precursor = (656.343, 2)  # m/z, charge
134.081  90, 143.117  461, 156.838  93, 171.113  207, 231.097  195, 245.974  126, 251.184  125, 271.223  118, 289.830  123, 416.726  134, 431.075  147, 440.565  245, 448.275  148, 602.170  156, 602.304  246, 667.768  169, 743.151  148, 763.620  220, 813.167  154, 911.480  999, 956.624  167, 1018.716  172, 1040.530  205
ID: GITETTFNSLTK (confidence 0.90)
Monoisotopic mass: 1310.6718 Da
Bonds covered: 4 of 11
Precursor neutral mass: 1310.671 Da
Order taken from the database: G1-I2, T5-N8, S9-K12
Ions assigned: y4 (448.28); y8 (911.48); y9 (1040.53); b2 (171.11); a2 (143.12); int TE (231.10)

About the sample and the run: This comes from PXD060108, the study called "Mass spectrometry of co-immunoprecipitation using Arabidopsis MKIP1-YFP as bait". Species of origin: Arabidopsis thaliana. Conditions of this sample: strain: Col-0; extract: anti-YFP co-immunoprecipitate. Proteins were digested with trypsin. Acquisition instrument: Q Exactive. Fragment m/z values are singly charged equivalents where a charge could be assigned, and as recorded otherwise.